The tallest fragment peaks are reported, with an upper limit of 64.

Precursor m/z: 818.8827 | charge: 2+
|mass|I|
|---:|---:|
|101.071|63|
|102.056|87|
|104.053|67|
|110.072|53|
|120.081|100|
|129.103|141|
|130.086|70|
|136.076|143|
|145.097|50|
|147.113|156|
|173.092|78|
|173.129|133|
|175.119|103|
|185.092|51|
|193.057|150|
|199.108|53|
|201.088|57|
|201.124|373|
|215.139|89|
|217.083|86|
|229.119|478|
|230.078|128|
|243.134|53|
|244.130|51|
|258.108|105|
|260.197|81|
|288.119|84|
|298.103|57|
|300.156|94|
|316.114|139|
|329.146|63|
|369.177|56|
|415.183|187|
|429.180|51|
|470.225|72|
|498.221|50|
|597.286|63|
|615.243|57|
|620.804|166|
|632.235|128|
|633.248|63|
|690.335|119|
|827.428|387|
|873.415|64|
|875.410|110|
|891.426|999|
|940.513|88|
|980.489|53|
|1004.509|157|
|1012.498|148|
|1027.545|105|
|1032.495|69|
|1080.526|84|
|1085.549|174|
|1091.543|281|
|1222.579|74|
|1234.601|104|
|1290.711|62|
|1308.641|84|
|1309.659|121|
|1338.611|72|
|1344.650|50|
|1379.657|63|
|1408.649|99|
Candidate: VEADMSLPSM[Oxidation]QGDLK (confident, 99%)
PTMs: oxidation on M10
Elemental formula: C67H113N17O26S2
Precursor error: +1.5 ppm
Share of listed intensity explained: 59%
Bond coverage: 8 of 14
Precursor neutral mass: 1635.751 Da
Stretches of unproven order: V1-E2, P8-D13
Assignments: 101.071 (Imm-Q); 102.056 (Imm-E); 104.053 (Imm-M); 129.103 (y1-H2O); 130.086 (y1-NH3); 147.113 (y1); 173.092 (internal-EA-CO); 185.092 (internal-PS); 201.088 (internal-EA); 201.124 (a2); 229.119 (b2); 260.197 (y2); 298.103 (internal-EAD-H2O); 300.156 (b3); 316.114 (internal-EAD); 415.183 (b4); 615.243 (b6-H2O); 632.235 (internal-PSM[Oxidation]QGD); 827.428 (y8-CH4SO); 873.415 (y8-H2O); 891.426 (y8); 940.513 (y9-CH4SO); 1004.509 (y9); 1027.545 (y10-CH4SO); 1091.543 (y10); 1222.579 (y11); 1344.650 (y13-CH4SO); 1408.649 (y13)

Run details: Taxon: Homo sapiens. Conditions of this sample: material: saliva; clinical group: healthy; fraction: 1. The protease here was trypsin. Fragmented by HCD.